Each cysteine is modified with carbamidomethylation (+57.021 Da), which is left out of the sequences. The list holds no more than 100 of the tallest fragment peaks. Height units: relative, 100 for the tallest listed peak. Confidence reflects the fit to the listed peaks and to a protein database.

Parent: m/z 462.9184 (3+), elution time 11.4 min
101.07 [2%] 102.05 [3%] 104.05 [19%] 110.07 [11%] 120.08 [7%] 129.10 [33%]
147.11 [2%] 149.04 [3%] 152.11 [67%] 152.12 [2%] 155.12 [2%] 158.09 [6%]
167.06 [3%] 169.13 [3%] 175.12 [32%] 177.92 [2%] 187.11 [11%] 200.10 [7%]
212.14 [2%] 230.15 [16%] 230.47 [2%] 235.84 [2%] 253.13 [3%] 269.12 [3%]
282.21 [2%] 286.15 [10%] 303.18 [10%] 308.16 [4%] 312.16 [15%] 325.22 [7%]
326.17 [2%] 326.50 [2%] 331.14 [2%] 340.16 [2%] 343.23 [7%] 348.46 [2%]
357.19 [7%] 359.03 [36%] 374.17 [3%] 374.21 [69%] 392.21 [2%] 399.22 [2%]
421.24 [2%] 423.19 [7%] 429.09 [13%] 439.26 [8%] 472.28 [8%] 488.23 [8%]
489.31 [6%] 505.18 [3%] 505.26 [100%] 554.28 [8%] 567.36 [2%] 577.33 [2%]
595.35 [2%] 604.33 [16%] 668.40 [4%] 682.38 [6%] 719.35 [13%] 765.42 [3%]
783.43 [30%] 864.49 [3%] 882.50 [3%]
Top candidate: TKLEK(cr)DVMAQR
Est. probability: 99%
PTMs: crotonylation on K5 | Theoretical neutral mass: 1385.7337 Da | Explained intensity: 64% | Cleavages seen: 9 of 10 | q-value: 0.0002 | Protein's organism: Escherichia coli | Precursor neutral mass: 1385.733 Da
Peak identities: 175.12 -> y1 +R; 303.18 -> y2 +Q; 374.21 -> y3 +A; 505.26 -> y4 +M; 253.13 -> y4++; 604.33 -> y5 +V; 719.35 -> y6 +D; 230.15 -> b2 +TK; 343.23 -> b3 +L; 472.28 -> b4 +E; 668.40 -> b5 +K(cr); 783.43 -> b6 +D; 392.21 -> b6++; 882.50 -> b7 +V; 158.09 -> y1-NH3; 286.15 -> y2-NH3; 357.19 -> y3-NH3; 488.23 -> y4-NH3; 212.14 -> b2-H2O; 325.22 -> b3-H2O; 765.42 -> b6-H2O; 864.49 -> b7-H2O; 200.10 -> internal AQ; 308.16 -> internal EK(cr)-H2O; 312.16 -> internal K(cr)D; 326.17 -> internal EK(cr); 421.24 -> internal LEK(cr)-H2O; 439.26 -> internal LEK(cr); 554.28 -> internal LEK(cr)D; 101.07 -> Imm-Q; 102.05 -> Imm-E; 104.05 -> Imm-M

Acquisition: Taxonomy: Escherichia coli. Experimental condition: material: whole-cell protein; genotype: wild type; extract: crotonyl-lysine peptide enrichment. Proteolytic enzyme: trypsin. These are HCD spectra acquired on Q Exactive.